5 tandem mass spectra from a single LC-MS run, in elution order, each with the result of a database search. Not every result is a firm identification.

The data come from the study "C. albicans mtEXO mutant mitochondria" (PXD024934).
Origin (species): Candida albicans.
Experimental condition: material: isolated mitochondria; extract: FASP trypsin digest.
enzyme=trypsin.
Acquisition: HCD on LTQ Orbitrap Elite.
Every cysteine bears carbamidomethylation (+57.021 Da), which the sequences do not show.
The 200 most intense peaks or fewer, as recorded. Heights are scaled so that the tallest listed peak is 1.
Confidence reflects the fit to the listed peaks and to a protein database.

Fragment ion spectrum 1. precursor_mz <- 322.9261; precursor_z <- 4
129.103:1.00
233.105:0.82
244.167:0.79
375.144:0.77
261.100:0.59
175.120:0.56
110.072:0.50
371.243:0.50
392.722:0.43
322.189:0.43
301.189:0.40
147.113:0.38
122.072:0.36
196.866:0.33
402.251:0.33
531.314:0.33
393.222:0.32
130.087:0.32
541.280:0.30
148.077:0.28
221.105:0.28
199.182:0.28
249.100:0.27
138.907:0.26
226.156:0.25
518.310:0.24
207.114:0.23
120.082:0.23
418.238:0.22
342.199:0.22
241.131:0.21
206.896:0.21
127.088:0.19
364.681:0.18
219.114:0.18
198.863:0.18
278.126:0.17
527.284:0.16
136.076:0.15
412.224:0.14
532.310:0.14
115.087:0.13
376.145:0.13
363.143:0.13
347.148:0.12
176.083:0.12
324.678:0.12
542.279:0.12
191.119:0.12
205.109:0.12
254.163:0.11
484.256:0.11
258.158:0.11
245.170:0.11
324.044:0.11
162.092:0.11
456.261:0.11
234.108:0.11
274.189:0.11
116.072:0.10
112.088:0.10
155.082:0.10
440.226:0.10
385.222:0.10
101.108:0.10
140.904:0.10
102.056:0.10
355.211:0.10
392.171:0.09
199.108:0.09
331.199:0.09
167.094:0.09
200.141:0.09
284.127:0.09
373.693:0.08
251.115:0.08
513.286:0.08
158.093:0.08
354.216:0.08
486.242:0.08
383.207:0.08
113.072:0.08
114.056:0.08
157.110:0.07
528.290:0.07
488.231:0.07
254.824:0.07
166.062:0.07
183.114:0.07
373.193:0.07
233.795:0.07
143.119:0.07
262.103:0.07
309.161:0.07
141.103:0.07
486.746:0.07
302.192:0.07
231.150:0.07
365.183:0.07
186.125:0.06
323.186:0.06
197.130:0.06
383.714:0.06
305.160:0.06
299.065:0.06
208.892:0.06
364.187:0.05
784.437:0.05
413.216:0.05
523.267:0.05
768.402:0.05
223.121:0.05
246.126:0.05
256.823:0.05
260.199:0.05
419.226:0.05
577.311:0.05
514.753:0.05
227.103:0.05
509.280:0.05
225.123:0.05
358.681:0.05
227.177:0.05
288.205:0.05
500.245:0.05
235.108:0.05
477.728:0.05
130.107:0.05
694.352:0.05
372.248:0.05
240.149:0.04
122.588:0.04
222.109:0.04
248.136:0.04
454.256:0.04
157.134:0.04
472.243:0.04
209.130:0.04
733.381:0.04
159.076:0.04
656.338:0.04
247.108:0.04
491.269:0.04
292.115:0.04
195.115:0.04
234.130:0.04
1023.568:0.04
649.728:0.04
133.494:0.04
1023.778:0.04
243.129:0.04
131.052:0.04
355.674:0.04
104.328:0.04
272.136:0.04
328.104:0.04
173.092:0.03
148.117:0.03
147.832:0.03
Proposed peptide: not identified

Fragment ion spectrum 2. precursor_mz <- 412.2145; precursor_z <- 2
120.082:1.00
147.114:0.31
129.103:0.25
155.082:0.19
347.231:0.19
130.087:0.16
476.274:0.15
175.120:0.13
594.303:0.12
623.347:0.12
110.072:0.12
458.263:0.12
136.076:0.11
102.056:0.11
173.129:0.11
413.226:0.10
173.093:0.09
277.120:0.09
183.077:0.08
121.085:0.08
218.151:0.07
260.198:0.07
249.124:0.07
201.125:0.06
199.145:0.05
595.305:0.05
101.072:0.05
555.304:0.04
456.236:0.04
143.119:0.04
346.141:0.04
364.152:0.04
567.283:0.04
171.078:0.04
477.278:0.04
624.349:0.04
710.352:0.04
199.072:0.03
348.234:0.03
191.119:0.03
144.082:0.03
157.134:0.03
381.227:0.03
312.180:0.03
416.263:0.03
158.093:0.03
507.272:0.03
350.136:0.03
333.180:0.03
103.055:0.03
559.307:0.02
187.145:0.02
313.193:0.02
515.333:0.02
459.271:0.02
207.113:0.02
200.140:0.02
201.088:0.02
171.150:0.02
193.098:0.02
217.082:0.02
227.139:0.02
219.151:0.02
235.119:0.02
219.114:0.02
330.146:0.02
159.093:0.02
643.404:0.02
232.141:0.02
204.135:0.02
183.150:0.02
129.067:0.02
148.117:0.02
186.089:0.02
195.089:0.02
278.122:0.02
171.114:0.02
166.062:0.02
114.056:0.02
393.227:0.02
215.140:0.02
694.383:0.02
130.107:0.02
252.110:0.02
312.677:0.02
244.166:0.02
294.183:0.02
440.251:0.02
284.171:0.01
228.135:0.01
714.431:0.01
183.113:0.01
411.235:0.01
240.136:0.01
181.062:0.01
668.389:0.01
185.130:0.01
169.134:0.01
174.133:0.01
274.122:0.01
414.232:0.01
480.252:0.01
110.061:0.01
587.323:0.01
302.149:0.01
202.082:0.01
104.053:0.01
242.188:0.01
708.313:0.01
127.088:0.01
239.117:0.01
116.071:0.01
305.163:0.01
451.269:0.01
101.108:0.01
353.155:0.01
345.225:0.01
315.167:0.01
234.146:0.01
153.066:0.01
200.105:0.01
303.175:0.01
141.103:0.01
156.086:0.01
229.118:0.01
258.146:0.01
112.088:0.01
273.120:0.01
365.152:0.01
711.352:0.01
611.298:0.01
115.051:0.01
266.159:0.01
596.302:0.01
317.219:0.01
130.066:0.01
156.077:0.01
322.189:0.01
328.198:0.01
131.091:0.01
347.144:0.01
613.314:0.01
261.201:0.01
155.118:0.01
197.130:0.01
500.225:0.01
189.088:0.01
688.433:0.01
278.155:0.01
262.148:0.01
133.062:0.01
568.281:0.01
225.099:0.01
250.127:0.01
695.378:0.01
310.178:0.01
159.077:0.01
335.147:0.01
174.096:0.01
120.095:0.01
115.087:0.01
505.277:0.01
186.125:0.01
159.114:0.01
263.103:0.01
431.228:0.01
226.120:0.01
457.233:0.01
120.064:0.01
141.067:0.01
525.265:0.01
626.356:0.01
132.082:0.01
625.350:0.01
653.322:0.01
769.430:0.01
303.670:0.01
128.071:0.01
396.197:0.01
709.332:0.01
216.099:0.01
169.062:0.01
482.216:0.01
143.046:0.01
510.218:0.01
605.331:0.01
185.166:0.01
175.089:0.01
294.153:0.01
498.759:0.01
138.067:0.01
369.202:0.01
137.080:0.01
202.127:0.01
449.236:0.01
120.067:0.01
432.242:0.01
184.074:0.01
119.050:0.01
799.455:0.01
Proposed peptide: EAFESLK (prob. 98%)
Modified residues: none
Chemical formula: C37H58N8O13
Bond coverage: 6 of 6
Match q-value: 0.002
Organism: Candida albicans
Assignments: 147.114 [y1+ +K], 260.198 [y2+ +L], 347.231 [y3+ +S], 476.274 [y4+ +E], 623.347 [y5+ +F], 694.383 [y6+ +A], 201.088 [b2+ +EA], 129.103 [y1-H2O+], 130.087 [y1-NH3+], 242.188 [y2-H2O+], 458.263 [y4-H2O+], 605.331 [y5-H2O+], 183.077 [b2-H2O+], 330.146 [b3-H2O+], 102.056 [a1+], 173.093 [a2+], 173.129 [internal-SL-CO], 183.113 [internal-SL-H2O], 189.088 [internal-ES-CO], 191.119 [internal-AF-CO], 199.072 [internal-ES-H2O], 201.125 [internal-SL], 217.082 [internal-ES], 219.114 [internal-AF], 249.124 [internal-FE-CO], 277.120 [internal-FE], 346.141 [internal-FES-H2O], 364.152 [internal-FES], 101.108 [imm K], 120.082 [imm F], 121.085 [imm F M+1], 130.107 [y1-H2O+ M+1], 131.091 [y1-NH3+ M+1], 148.117 [y1+ M+1], 174.096 [a2+ M+1], 174.133 [internal-SL-CO M+1], 202.127 [internal-SL M+1], 250.127 [internal-FE-CO M+1], 261.201 [y2+ M+1], 278.122 [internal-FE M+1], 347.144 [internal-FES-H2O M+1], 348.234 [y3+ M+1], 365.152 [internal-FES M+1], 459.271 [y4-H2O+ M+1], 477.278 [y4+ M+1], 624.349 [y5+ M+1], 625.350 [y5+ M+2]

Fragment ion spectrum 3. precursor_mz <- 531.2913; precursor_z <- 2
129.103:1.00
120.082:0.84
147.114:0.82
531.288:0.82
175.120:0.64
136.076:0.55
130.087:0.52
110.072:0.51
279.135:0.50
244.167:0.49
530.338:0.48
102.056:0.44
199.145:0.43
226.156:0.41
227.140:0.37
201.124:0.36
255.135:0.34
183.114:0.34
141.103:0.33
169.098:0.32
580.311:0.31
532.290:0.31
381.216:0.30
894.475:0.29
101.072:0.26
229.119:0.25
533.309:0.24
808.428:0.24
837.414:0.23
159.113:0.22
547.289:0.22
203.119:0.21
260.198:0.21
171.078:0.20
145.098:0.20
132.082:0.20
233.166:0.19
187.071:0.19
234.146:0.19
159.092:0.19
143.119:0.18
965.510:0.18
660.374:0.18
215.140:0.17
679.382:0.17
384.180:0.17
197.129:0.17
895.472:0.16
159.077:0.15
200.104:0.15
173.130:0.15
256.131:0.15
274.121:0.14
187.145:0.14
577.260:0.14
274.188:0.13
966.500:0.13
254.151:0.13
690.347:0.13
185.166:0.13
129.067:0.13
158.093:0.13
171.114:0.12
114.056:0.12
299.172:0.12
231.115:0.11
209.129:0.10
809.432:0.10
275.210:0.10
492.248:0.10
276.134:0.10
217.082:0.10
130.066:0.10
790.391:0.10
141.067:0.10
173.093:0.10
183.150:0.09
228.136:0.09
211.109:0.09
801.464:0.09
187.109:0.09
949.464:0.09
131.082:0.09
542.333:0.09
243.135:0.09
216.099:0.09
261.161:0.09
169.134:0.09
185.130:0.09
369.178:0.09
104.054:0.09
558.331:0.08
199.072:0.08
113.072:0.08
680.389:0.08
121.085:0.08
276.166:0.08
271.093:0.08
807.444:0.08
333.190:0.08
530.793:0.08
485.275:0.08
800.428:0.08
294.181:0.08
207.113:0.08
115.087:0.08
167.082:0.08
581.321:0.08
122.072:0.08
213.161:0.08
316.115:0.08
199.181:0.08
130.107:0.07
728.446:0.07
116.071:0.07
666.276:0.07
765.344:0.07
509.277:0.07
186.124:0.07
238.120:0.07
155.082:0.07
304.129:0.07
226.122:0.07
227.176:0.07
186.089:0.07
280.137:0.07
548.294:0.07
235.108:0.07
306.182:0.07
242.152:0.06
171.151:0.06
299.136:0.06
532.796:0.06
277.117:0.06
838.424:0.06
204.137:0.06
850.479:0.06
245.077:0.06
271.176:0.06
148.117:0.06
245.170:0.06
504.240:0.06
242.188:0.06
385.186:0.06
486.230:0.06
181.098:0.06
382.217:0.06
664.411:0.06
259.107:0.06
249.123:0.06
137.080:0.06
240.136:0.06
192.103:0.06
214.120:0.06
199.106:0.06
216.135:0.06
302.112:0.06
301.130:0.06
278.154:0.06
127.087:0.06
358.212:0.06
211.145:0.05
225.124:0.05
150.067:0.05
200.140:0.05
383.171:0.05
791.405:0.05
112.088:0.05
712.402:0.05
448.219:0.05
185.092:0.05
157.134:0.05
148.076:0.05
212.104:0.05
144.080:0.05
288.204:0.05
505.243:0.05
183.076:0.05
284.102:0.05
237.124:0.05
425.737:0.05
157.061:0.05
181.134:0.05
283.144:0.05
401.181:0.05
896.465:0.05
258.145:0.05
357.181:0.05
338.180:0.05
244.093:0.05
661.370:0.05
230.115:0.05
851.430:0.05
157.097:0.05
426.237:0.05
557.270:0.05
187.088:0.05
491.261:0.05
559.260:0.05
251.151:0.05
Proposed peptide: not identified

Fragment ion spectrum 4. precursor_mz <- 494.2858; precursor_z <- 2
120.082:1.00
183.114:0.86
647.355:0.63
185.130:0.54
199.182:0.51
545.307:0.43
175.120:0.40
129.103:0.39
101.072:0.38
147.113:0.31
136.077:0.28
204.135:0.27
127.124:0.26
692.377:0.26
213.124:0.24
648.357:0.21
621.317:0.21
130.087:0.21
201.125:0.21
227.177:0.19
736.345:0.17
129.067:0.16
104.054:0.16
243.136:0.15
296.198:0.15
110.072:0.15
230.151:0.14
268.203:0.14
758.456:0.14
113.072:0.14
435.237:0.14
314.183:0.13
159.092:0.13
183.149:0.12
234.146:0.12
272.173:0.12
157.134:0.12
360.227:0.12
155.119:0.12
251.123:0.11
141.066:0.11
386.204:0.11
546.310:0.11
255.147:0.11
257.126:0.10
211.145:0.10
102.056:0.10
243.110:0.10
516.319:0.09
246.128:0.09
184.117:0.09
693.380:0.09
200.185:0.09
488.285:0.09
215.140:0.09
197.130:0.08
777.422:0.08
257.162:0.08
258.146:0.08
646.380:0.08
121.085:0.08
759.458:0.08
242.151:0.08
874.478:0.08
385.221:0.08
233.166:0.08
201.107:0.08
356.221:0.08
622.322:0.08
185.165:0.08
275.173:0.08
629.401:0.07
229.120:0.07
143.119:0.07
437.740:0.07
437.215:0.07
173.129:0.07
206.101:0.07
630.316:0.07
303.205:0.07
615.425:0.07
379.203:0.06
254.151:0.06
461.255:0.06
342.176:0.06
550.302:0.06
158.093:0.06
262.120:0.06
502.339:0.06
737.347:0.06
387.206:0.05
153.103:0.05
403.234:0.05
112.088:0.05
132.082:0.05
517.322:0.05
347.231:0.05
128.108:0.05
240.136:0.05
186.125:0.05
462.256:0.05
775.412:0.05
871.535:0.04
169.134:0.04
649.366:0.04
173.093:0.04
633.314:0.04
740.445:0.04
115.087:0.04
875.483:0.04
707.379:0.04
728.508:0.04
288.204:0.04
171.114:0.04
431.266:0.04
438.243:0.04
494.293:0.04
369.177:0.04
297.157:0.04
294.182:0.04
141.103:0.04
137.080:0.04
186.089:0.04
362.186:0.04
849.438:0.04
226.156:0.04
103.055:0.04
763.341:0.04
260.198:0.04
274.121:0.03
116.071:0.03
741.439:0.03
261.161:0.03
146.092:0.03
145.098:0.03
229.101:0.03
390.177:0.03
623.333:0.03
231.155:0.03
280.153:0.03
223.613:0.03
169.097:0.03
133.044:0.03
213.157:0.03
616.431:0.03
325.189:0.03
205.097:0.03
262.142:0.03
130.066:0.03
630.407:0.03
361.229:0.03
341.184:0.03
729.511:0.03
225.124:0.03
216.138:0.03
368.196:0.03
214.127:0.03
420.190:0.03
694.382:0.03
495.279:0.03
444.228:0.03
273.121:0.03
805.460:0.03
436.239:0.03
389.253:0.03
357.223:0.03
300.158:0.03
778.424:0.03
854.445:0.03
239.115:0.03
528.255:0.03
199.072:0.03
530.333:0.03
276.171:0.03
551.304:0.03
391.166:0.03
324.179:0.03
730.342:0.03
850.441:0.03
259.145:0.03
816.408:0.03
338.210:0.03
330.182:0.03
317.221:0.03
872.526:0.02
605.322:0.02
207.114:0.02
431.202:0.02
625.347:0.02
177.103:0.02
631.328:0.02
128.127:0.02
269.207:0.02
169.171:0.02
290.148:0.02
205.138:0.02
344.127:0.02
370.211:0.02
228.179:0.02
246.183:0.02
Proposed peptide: LPMAIDLSK (prob. 75%); alternatively another sequence or form (prob. 25%)
Assignments: 147.113 [y1+ +K], 234.146 [y2+ +S], 347.231 [y3+ +L], 646.380 [y6+ +AID], 777.422 [y7+ +M], 874.478 [y8+ +P], 437.740 [y8++], 211.145 [b2+ +LP], 129.103 [y1-H2O+], 130.087 [y1-NH3+], 216.138 [y2-H2O+], 324.179 [b3-H2O+], 183.149 [a2+], 104.054 [imm M], 438.243 [y8++ M+1], 778.424 [y7+ M+1], 875.483 [y8+ M+1]
Likely interfering peptide: GAQLILLTR (2+), giving 129.067 [b2+], 175.120 [y1+], 257.126 [b3+], 370.211 [b4+], 389.253 [y3+], 502.339 [y4+], 615.425 [y5+], 728.508 [y6+]

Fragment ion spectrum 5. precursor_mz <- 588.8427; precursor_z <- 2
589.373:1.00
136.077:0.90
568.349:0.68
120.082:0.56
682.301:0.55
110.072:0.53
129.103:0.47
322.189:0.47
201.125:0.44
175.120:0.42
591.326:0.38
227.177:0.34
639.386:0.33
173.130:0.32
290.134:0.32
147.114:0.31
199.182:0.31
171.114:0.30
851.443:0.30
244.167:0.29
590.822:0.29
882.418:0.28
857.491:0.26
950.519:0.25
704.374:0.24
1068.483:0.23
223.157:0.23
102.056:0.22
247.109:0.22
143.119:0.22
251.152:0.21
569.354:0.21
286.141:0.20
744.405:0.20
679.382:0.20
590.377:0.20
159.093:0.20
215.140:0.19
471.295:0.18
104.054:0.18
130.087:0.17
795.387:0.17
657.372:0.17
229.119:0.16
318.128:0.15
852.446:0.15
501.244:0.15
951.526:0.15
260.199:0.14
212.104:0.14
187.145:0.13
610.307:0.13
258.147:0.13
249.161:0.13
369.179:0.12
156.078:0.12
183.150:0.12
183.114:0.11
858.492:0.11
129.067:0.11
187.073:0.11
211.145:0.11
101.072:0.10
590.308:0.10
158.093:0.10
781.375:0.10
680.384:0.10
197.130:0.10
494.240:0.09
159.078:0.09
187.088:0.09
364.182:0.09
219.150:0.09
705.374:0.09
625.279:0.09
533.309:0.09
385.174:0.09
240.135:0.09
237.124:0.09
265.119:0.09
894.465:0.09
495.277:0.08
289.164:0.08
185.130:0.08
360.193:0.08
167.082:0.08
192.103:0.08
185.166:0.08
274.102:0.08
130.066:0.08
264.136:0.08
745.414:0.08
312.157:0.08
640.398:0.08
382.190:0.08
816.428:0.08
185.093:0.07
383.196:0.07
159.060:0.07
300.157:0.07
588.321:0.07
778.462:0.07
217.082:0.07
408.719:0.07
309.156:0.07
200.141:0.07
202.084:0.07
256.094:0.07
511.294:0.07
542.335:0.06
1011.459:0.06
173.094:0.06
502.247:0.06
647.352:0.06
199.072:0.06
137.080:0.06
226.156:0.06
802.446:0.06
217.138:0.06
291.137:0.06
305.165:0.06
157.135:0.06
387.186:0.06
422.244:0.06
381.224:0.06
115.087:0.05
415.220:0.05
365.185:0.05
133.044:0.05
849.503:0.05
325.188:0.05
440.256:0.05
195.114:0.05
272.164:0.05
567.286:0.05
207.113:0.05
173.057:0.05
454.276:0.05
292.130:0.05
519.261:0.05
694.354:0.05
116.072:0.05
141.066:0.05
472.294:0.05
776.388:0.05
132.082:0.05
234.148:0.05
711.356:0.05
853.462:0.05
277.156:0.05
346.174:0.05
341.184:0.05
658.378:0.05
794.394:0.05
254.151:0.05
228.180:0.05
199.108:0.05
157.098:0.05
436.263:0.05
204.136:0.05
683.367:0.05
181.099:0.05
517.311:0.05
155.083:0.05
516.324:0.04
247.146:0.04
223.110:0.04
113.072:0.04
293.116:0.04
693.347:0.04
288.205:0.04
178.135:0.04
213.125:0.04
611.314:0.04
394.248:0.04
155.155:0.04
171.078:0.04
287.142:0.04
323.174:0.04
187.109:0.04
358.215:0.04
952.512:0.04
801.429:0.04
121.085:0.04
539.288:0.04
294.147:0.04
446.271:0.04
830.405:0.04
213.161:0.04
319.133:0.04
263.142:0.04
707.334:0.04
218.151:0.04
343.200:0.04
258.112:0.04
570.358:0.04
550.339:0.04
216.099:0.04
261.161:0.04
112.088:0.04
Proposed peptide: ILVFGGATSVGR (prob. 55%); alternatively another sequence or form (prob. 45%)
Assignments: 175.120 [y1+ +R], 647.352 [y7+], 704.374 [y8+ +G], 851.443 [y9+ +F], 950.519 [y10+ +V], 227.177 [b2+ +IL], 158.093 [y1-NH3+], 199.182 [a2+], 112.088 [imm R-NH3], 120.082 [imm F], 121.085 [imm F M+1], 228.180 [b2+ M+1], 705.374 [y8+ M+1], 852.446 [y9+ M+1], 951.526 [y10+ M+1]